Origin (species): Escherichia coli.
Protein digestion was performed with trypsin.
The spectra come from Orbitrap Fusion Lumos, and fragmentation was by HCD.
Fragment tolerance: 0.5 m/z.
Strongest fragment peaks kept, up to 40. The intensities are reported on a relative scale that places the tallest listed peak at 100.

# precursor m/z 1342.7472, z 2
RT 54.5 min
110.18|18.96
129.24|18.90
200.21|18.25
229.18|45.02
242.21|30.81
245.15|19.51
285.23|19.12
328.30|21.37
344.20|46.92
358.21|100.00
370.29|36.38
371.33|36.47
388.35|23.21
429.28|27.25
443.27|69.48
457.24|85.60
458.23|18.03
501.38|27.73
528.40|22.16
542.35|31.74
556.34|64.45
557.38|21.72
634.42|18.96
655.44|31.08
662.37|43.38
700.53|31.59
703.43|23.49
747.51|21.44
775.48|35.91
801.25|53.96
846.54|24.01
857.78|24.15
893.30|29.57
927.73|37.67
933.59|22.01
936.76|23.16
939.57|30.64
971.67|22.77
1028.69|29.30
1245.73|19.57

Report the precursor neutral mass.
The m/z less the proton mass (1.00728), all multiplied by 2, is 2683.480 Da.

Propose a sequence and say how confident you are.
{"IDEVVVFHPLGEQHIASIAQIQLK": "secure"}

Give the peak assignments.
110.18: immonium H
129.24: y1-H2O
229.18: b2
242.21: y2-H2O
358.21: b3
370.29: y3-H2O
371.33: y3-NH3
388.35: y3
429.28: a4
457.24: b4
458.23: b4 isotope
501.38: y4
528.40: a5
556.34: b5
557.38: b5 isotope
655.44: b6
700.53: y6
801.25: b14++
857.78: b15++
893.30: b16++
936.76: b17++
939.57: b8
971.67: y9
1028.69: b19++

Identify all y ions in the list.
y3, y4, y6 and y9.

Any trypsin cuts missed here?
No, none.

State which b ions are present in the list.
b2, b3, b4, b5, b6, b8, b14, b15, b16, b17 and b19.

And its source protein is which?
Chaperone protein ClpB (clpB, P63285), residues 757 to 780.